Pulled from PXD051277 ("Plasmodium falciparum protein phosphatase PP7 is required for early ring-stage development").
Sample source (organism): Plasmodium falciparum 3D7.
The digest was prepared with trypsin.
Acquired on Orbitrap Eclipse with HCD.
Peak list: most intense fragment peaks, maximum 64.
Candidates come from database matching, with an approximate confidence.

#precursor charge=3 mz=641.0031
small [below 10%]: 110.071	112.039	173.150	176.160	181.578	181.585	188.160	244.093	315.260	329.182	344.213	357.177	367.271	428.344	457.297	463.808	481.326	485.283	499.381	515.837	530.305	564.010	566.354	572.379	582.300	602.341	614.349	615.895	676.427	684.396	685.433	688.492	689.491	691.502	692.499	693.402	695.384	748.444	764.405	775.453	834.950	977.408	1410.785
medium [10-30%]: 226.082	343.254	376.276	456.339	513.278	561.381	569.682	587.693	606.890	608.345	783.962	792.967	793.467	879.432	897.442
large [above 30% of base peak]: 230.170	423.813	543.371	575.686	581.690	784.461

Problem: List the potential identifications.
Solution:
* (ac)-SNIRS(ph)LS(ph)DLK(tmt)K(tmt) - 99%

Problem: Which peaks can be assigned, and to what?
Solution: 423.813 [y3(2+)], 230.170 [whole tag], 376.276 [y1], 608.345 [prec-98(3+)], 226.082 [b2-18], 513.278 [b4], 582.300 [b5-98], 572.379 [y6-98(2+)], 515.837 [y5-98(2+)], 481.326 [y4(2+)], 329.182 [a3], 244.093 [b2], 695.384 [b6-98], 357.177 [b3], 367.271 [y2(2+)], 977.408 [b8-98], 485.283 [a4]

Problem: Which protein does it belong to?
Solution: Ubiquitin regulatory protein, putative (PF3D7_0808300, Q8IAS1), residues 2 to 12.